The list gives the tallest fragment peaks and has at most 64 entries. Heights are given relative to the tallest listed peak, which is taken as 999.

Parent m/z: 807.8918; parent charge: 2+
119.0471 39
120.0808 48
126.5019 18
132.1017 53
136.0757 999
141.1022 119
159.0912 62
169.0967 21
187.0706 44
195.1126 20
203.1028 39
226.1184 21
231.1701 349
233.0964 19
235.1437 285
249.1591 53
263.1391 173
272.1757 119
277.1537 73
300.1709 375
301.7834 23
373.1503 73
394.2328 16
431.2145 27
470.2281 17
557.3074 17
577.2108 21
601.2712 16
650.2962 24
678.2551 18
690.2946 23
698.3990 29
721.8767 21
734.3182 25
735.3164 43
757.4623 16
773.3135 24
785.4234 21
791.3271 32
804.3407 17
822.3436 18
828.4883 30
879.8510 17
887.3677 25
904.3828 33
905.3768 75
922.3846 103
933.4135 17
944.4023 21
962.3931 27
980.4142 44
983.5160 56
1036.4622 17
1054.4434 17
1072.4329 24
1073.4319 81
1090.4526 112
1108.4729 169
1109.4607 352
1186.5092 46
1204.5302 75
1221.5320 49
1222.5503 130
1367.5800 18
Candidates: {"LWMTSDSTGEIYVL": "99%"}
Modified residues: none | Elemental formula: C73H111N15O24S | Explained intensity: 63% | Bond coverage: 8 of 13 | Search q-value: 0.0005 | Observed mass: 1613.769 Da
Identified fragments:
119.0471 39 none
120.0808 48 none
126.5019 18 none
132.1017 53 y1
136.0757 999 imm. Y
141.1022 119 none
159.0912 62 imm. W
169.0967 21 none
187.0706 44 internal-GE
195.1126 20 none
203.1028 39 none
226.1184 21 none
231.1701 349 y2
233.0964 19 internal-MT
235.1437 285 internal-YV-CO
249.1591 53 internal-IY-CO
263.1391 173 internal-YV
272.1757 119 a2
277.1537 73 internal-IY
300.1709 375 b2
301.7834 23 none
373.1503 73 none
394.2328 16 y3
431.2145 27 b3
470.2281 17 none
557.3074 17 none
577.2108 21 none
601.2712 16 b5-H2O
650.2962 24 none
678.2551 18 none
690.2946 23 none
698.3990 29 none
721.8767 21 none
734.3182 25 b6
735.3164 43 none
757.4623 16 none
773.3135 24 none
785.4234 21 none
791.3271 32 none
804.3407 17 none
822.3436 18 none
828.4883 30 none
879.8510 17 none
887.3677 25 none
904.3828 33 b8-H2O
905.3768 75 none
922.3846 103 b8
933.4135 17 none
944.4023 21 none
962.3931 27 none
980.4142 44 none
983.5160 56 none
1036.4622 17 none
1054.4434 17 none
1072.4329 24 none
1073.4319 81 none
1090.4526 112 b10-H2O
1108.4729 169 b10
1109.4607 352 none
1186.5092 46 none
1204.5302 75 none
1221.5320 49 b11
1222.5503 130 none
1367.5800 18 none

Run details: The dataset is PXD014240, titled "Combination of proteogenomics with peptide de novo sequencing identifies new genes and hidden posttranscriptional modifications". Material from Sordaria macrospora was analysed. Digestion was done with trypsin.